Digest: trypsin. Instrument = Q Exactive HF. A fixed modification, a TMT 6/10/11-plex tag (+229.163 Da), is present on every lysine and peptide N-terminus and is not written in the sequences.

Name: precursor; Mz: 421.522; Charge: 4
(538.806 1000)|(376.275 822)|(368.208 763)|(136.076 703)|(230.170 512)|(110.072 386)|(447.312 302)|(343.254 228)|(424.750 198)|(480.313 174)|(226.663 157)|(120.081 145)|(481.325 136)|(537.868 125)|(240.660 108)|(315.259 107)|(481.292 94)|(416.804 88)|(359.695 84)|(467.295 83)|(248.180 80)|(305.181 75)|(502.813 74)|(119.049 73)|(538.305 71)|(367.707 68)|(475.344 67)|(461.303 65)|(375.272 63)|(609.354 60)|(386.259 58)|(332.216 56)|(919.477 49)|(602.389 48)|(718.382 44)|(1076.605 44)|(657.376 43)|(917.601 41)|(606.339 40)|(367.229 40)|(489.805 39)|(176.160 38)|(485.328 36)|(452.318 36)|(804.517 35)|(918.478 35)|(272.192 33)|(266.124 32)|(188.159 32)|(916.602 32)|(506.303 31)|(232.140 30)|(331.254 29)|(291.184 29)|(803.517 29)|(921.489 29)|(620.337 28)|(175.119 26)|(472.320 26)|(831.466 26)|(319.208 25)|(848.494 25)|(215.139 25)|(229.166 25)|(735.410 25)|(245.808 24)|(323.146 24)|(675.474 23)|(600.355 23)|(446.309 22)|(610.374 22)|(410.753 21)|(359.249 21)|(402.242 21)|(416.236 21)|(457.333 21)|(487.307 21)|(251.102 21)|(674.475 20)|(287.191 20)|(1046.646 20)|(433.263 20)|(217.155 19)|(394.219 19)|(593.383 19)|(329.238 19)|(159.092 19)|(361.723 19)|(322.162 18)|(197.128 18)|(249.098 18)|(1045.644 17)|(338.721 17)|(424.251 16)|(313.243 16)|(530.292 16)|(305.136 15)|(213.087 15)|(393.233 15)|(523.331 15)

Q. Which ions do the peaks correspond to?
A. 376.28 [y1 +K], 475.34 [y2 +V], 416.80 [y3²⁺ +K], 481.33 [y4²⁺ +E], 537.87 [y5²⁺ +L], 602.39 [y6²⁺ +E], 343.25 [b1 +I], 480.31 [b2 +H], 240.66 [b2²⁺], 609.35 [b3 +E], 305.18 [b3²⁺], 361.72 [b4²⁺ +L], 359.25 [y1-NH3], 457.33 [y2-H2O], 472.32 [y4-H2O²⁺], 593.38 [y6-H2O²⁺], 315.26 [a1], 452.32 [a2], 110.07 [imm H], 230.17 [intact tag]

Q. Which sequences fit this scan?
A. IHELEKVK, probability 0.99

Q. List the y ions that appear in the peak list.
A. y1, y2, y3, y4, y5 and y6.

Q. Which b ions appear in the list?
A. b1, b2, b3 and b4.

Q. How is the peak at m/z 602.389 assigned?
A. The annotation at m/z 602.389 is y6²⁺, which stands for the last 6 residues (ELEKVK), charge 2+.